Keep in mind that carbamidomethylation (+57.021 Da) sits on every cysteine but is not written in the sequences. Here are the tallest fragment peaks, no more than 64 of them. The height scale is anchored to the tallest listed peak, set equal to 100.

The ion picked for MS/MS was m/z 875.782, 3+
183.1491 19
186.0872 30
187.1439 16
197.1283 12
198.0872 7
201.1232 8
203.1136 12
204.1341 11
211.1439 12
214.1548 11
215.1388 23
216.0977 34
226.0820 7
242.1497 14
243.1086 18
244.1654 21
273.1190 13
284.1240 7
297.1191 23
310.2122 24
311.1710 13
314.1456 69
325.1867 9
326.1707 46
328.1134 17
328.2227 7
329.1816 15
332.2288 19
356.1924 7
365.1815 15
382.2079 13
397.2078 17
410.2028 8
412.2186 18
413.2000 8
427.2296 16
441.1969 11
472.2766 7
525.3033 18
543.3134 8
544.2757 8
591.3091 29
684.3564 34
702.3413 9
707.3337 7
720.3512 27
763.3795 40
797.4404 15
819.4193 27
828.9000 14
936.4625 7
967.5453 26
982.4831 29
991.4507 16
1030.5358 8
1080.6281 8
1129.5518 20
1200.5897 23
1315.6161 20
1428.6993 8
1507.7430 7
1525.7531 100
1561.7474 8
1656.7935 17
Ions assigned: 204.1341 = y(2), 332.2288 = y(3), 591.3091 = y(6), 720.3512 = y(7), 819.4193 = y(8), 982.4831 = y(9), 1129.5518 = y(10), 1200.5897 = y(11), 1315.6161 = y(12), 1428.6993 = y(13), 1525.7531 = y(14), 763.3795 = y(14)++, 1656.7935 = y(15), 828.9000 = y(15)++, 186.0872 = b(2), 314.1456 = b(3), 427.2296 = b(4), 702.3413 = y(7)-H2O, 1507.7430 = y(14)-H2O, 297.1191 = b(3)-NH3, 410.2028 = b(4)-NH3, 183.1491 = internal PL-CO, 187.1439 = internal LT-CO, 197.1283 = internal LT-H2O, 198.0872 = internal SQ-H2O, 201.1232 = internal LS, 211.1439 = internal PL, 214.1548 = internal QL-CO, 215.1388 = internal LT, 216.0977 = internal SQ, 242.1497 = internal QL, 243.1086 = internal NQ, 310.2122 = internal LTL-H2O, 311.1710 = internal QLS-H2O, 326.1707 = internal PLD, 328.2227 = internal LTL, 329.1816 = internal QLS, 356.1924 = internal NQL, 397.2078 = internal PLDA, 544.2757 = internal PLDAF
Candidate sequences:
* ANQLSQLTLMPLDAFYVEGSDKGK, probability 99%
Modified residues: none; Molecular formula: C116H185N29O38S; Explained intensity: 73%; Backbone bonds with an ion: 15 of 23; Source protein: Cytochrome c (VSAL_II0462, B6ER86); Location: 71-94; Precursor neutral mass: 2624.324 Da

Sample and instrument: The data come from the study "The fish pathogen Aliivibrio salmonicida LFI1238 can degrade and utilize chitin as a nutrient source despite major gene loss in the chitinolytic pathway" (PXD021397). The origin of the sample is Aliivibrio salmonicida LFI1238. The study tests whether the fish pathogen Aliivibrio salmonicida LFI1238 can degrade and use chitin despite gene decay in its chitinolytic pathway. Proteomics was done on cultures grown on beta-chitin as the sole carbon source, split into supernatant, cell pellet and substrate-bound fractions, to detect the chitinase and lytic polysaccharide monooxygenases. Conditions of this sample: strain: LFI1238; medium: minimal medium with 1% beta-chitin as sole carbon source; time: mid-exponential phase. Digested with trypsin. Instrument: Q Exactive, HCD.